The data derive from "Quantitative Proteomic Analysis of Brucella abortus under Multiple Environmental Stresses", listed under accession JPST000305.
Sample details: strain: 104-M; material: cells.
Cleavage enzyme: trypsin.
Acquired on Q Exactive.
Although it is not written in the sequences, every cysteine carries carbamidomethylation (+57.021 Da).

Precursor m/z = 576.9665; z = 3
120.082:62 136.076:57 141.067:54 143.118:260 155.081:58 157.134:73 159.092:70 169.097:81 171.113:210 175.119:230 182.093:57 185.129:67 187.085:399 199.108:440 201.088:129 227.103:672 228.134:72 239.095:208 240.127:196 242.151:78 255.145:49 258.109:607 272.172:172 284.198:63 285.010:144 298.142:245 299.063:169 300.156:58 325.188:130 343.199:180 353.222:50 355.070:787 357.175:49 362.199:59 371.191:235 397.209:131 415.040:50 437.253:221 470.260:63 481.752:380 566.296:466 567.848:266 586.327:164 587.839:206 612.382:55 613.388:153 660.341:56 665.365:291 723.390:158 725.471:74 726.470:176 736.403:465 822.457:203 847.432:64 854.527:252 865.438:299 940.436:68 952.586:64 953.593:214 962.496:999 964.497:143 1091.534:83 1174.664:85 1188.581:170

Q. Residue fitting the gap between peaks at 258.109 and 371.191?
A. Between the peaks lies a gap of 113.082, matching leucine or isoleucine (L/I), for which the residue mass is 113.084.

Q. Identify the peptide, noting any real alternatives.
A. {"ADAIVAPEPEAVEYVR": 0.99}

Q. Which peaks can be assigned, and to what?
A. 136.076 is immonium Y, 175.119 is y1, 258.109 is b3, 284.198 is AIV internal, 298.142 is APE internal, 300.156 is DAI internal, 343.199 is a4, 371.191 is b4, 397.209 is VAPE internal, 437.253 is y3, 470.260 is b5, 481.752 is y8^2+, 566.296 is y4, 665.365 is y5, 736.403 is y6, 847.432 is y7-H2O, 865.438 is y7, 962.496 is y8, 1091.534 is y9, 1188.581 is y10

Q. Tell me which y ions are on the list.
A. y1, y3, y4, y5, y6, y7, y8, y9 and y10.

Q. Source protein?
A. Porin Omp2b (omp2b, Q44619), residues 23 to 38 (shared; other genes: 1).

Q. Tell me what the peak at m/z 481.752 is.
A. Identity of m/z 481.752: y8^2+ - the last 8 residues (PEAVEYVR), charge 2+.

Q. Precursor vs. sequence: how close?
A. +2.7 ppm, based on a calculated m/z of 576.9649.